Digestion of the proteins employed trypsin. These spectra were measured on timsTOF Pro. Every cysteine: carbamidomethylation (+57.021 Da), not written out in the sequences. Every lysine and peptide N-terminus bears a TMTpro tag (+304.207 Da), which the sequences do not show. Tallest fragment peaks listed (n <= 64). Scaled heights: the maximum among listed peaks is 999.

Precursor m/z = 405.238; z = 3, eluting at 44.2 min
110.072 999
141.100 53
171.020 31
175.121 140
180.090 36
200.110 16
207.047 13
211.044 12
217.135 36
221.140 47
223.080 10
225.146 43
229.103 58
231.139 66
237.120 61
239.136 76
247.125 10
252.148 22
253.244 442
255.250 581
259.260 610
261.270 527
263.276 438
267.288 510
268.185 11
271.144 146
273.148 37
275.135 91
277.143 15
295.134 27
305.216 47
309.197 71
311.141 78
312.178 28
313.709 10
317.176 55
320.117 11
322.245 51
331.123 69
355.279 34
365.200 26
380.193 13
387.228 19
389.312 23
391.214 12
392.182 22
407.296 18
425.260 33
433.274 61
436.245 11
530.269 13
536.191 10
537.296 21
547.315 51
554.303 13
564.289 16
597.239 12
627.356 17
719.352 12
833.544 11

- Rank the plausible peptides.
  QNLEIHR (confident)

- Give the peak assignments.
  110.072 -> imm(H) | 175.121 -> y1 | 305.216 -> intact tag | 312.178 -> y2 | 380.193 -> int. EIH | 391.214 -> y6(2+) | 425.260 -> y3 | 433.274 -> b1 | 547.315 -> b2 | 554.303 -> y4

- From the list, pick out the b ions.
  b1 and b2.

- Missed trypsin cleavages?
  None present.

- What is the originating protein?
  RNA-binding protein 10 (I79_006633, G3H8D3), residues 397 to 403 (other genes whose proteins hold it: 4).

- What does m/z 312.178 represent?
  m/z 312.178 is assigned as y2, that is, the last 2 residues (HR), charge 1+.